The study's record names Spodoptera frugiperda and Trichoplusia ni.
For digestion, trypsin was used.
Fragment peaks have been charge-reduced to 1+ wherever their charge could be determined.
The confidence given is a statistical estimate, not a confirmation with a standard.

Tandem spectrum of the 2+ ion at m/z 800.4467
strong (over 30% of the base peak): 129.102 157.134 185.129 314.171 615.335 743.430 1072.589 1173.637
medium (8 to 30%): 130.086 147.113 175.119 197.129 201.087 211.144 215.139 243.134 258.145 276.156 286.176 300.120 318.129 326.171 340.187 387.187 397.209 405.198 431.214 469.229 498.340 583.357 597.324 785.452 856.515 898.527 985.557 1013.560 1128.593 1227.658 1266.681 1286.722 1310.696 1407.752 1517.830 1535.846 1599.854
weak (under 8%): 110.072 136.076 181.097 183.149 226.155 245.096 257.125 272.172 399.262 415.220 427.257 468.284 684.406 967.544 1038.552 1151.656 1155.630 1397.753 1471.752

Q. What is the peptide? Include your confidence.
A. LAEITSEIKPIEEK, 99%

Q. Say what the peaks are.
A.
y1-H2O+	129.102
y1-NH3+	130.086
y1+	147.113
a2+	157.134
internal PI-CO	183.149
b2+	185.129
internal IT-H2O	197.129
internal AE	201.087
internal PI	211.144
internal IT	215.139
internal KP	226.155
internal EI	243.134
y2-H2O+	258.145
y2+	276.156
a3+	286.176
internal TSE-H2O	300.120
b3+	314.171
internal TSE	318.129
internal PIE	340.187
y3-H2O+	387.187
a4+	399.262
y3+	405.198
internal AEIT	415.220
b4+	427.257
internal EITS	431.214
internal EIKP	468.284
internal PIEE	469.229
b6-H2O+	597.324
b6+	615.335
y6+	743.430
y7+	856.515
b9-H2O+	967.544
b9+	985.557
y9+	1072.589
y10-H2O+	1155.630
y10+	1173.637
y11+	1286.722
y12-H2O+	1397.753

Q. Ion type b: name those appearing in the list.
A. b2, b3, b4, b6 and b9.

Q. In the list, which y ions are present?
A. y1, y2, y3, y6, y7, y9, y10 and y11.

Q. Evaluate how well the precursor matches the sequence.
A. theoretical_mz=800.4456; error=+1.3 ppm.